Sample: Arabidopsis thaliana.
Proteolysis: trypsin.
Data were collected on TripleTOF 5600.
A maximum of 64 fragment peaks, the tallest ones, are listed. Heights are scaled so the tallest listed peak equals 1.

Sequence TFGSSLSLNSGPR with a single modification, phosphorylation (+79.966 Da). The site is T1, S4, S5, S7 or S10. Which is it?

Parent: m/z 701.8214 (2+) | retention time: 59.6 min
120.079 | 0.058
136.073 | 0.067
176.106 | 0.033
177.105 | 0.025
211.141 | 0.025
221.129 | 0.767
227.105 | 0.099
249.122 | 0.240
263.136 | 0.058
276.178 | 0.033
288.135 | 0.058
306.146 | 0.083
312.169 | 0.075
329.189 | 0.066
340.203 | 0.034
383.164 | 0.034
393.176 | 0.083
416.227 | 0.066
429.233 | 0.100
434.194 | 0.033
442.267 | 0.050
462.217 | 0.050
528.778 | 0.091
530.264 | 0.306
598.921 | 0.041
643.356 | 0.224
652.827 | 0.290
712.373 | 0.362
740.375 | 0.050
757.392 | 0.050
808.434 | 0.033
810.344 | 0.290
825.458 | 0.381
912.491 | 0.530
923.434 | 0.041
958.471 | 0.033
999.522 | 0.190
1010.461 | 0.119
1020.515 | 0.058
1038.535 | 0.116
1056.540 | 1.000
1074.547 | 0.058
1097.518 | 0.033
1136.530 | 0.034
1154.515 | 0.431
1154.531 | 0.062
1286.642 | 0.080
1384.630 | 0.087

S7 carries the modification: TFGSSLS(ph)LNSGPR. y8++ at 462.217, y7 at 810.344 and y8 at 923.434: consistent with S7, not with S5. Ion(s) b4 at 393.176, y7 at 810.344 and y9 at 1010.461: match for S7, no match for S4. Ion(s) y4 at 416.227, y5 at 530.264 and y6 at 643.356: match for S7, no match for S10.

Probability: 99%
Marked peaks: y3 at 329.189 | y4 at 416.227 | y5 at 530.264 | y6 at 643.356 | y7 at 810.344 | y8 at 923.434 | y8++ at 462.217 | y9 at 1010.461 | y10 at 1097.518 | y11 at 1154.515 | b2 at 249.122 | b3 at 306.146 | b4 at 393.176 | y3-NH3 at 312.169 | y7-H3PO4 at 712.373 | y8-H3PO4 at 825.458 | y9-H3PO4 at 912.491 | y10-H3PO4 at 999.522 | y11-H3PO4 at 1056.540 | y11-H2O at 1136.530 | y11-H3PO4++ at 528.778 | b3-H2O at 288.135 | a2 at 221.129 | precursor-H3PO4++ at 652.827 | immonium F at 120.079